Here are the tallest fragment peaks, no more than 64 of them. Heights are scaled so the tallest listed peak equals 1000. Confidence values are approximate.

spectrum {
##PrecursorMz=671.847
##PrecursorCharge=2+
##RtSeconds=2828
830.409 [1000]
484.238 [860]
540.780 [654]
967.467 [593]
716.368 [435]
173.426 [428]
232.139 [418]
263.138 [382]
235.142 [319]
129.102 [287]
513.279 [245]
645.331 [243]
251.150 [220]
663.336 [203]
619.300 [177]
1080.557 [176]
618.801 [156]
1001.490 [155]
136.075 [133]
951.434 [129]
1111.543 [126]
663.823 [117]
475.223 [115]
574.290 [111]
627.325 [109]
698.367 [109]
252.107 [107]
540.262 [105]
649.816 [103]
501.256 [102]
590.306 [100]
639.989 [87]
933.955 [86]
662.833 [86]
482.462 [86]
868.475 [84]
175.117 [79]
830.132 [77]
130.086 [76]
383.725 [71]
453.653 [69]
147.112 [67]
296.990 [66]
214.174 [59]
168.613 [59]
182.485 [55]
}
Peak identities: 175.12 -> y(1), 232.14 -> y(2), 475.22 -> y(4), 574.29 -> y(5), 645.33 -> y(6), 716.37 -> y(7), 830.41 -> y(8), 967.47 -> y(9), 484.24 -> y(9)^2, 1080.56 -> y(10), 540.78 -> y(10)^2, 590.31 -> y(11)^2, 263.14 -> b(2), 513.28 -> b(4), 627.33 -> b(5), 698.37 -> b(6), 868.48 -> b(8), 1111.54 -> b(10), 235.14 -> a(2), 662.83 -> parent-H2O^2, 663.34 -> parent-NH3^2, 251.15 -> internal IH, 252.11 -> internal HN, 136.08 -> immonium Y
ID: YVIHNAAVQDGR
ID confidence: 99%
Molecular formula: C58H91N19O18 | Theoretical neutral mass: 1341.6789 Da | Intensity explained: 73% | Cleavages seen: 10 of 11 | From protein: glutamine synthetase (glnA, C0CZ58) | Order not fixed by the main ion series: Q9-D10

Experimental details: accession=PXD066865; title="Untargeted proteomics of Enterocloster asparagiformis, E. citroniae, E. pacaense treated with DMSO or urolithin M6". Sample details: material: cell lysate; treatment: vehicle (DMSO); time: 4 h. Proteolysis was carried out with trypsin. Spectra were acquired on Orbitrap Fusion.